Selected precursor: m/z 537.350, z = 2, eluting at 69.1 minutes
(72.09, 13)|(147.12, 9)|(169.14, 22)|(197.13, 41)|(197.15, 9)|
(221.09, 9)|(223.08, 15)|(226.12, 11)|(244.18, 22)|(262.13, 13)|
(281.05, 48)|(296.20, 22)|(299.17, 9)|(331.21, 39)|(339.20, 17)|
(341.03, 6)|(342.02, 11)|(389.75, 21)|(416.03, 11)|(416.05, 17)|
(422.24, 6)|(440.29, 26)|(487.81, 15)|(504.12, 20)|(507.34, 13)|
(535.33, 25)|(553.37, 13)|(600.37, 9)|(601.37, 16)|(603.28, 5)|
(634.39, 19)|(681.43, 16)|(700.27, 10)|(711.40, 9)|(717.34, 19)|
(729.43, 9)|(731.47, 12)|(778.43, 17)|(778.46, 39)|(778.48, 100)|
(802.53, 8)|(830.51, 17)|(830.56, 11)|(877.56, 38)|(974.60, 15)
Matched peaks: y1+ (147.12); y2+ (244.18); y4+ (440.29); y5+ (553.37); y6+ (681.43); y7+ (778.48); y7++ (389.75); y8+ (877.56); y9+ (974.60); y9++ (487.81); b2+ (197.13); b3+ (296.20); b6+ (634.39); b7+ (731.47); b8+ (830.51); a2+ (169.14); a8+ (802.53); PQ internal (226.12); PQL internal (339.20); PVPQL internal (535.33)
Peptide: VPVPQLPVPK
How sure: 0.99
Also possible: none found
PTMs: none | Monoisotopic mass: 1072.6645 Da | Matched intensity: 55% | Backbone bonds with an ion: 9 of 9 | Protein: Cement protein-100k (FJT64_001905, A0A6A4WU80) | Organism: Amphibalanus amphitrite | Order taken from the database: none

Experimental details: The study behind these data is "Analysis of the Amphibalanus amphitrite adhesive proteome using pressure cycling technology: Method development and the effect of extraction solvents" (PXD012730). The sample was sourced from Amphibalanus amphitrite. Cleavage enzyme: trypsin. Instrument = TripleTOF 5600.